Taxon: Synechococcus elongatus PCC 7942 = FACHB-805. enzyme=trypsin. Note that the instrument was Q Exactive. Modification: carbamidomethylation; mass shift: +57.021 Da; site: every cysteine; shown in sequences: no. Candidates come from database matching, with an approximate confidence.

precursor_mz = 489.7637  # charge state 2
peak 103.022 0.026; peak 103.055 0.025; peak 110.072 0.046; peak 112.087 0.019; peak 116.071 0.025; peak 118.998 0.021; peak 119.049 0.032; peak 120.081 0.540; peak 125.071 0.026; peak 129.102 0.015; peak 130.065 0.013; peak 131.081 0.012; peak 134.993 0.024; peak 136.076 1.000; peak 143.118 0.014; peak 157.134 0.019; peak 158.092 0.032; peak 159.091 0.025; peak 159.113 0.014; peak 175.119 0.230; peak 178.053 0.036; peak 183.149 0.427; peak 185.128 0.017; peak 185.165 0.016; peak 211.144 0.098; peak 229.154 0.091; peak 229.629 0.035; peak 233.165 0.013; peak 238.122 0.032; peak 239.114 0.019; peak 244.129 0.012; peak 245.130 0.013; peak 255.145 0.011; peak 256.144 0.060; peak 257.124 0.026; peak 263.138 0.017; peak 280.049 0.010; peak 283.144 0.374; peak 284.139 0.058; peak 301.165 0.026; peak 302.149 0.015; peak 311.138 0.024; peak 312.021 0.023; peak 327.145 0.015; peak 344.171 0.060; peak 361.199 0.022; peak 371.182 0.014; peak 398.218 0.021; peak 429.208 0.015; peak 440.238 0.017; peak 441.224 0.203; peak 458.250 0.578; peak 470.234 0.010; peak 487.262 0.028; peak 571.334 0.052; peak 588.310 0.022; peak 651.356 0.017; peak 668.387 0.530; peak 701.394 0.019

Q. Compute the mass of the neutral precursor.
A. Subtract 1.00728 from the m/z and multiply the result by 2: 977.513 Da.

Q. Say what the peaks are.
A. 112.087 = R-17 immonium | 120.081 = F immonium | 136.076 = Y immonium | 158.092 = y1-17 | 159.091 = W immonium | 175.119 = y1 | 183.149 = internal PI-28 | 211.144 = internal PI | 245.130 = internal FP | 256.144 = internal PW-28 | 283.144 = a2 | 284.139 = internal PW | 311.138 = b2 | 344.171 = y2-17 | 361.199 = y2 | 440.238 = y3-18 | 441.224 = y3-17 | 458.250 = y3 | 571.334 = y4 | 651.356 = y5-17 | 668.387 = y5

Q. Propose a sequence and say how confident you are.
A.
- YFPIPWR (prob. 0.98)

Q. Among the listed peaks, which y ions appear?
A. y1, y2, y3, y4 and y5.

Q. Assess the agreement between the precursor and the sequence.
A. +0.5 ppm, based on a calculated m/z of 489.7634.